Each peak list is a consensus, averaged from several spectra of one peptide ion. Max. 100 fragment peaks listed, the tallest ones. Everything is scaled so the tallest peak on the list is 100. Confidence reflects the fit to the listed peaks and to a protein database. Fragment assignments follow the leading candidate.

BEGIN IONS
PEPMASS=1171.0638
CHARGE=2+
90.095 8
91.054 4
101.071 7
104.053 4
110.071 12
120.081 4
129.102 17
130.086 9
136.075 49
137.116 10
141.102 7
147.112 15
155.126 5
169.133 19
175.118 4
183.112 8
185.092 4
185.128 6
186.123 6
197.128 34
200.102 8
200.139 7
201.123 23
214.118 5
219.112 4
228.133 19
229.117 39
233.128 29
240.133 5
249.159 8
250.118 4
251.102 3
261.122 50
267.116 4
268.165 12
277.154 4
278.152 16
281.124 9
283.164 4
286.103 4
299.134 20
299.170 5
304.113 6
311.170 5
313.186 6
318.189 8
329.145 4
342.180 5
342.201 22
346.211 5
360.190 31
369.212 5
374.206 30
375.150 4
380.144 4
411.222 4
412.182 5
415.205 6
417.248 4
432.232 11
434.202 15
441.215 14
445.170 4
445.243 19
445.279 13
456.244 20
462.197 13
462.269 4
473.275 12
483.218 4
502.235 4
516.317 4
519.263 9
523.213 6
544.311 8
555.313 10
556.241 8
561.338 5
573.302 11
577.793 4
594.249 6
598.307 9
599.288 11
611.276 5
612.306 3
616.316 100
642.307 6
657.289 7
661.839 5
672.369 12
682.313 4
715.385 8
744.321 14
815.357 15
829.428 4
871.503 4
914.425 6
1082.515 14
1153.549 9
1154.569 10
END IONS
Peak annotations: 147.112 is y1, 278.152 is y2, 441.215 is y3, 556.241 is y4, 657.289 is y5, 744.321 is y6, 815.357 is y7, 914.425 is y8, 1082.515 is y10, 1153.549 is y11, 197.128 is b2, 360.190 is b3, 473.275 is b4, 544.311 is b5, 672.369 is b6, 129.102 is y1-H2O, 130.086 is y1-NH3, 261.122 is y2-NH3, 342.180 is b3-H2O, 169.133 is a2, 445.279 is a4, 516.317 is a5, 240.133 is int APA, 268.165 is int PAV, 286.103 is int STD-H2O, 299.170 is int AQV, 304.113 is int STD, 313.186 is int IAQ, 374.206 is int PYI, 375.150 is int ASTD, 380.144 is int TDY, 445.243 is int PYIA, 573.302 is int PYIAQ, 101.071 is Q immonium, 104.053 is M immonium, 136.075 is Y immonium, 1154.569 is y11 M+1
ID: VPYIAQVM(+57.02)NDAPAVASTDYMK (confidence 98%)
Modified residues: carbamidomethylation on M8; Theoretical neutral mass: 2340.1130 Da; Share of listed intensity explained: 45%; From protein: Pyruvate dehydrogenase E1 component (aceE, P0AFG8); Protein positions: 786-806

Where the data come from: The sample was sourced from Escherichia coli. Fragmentation was done with HCD.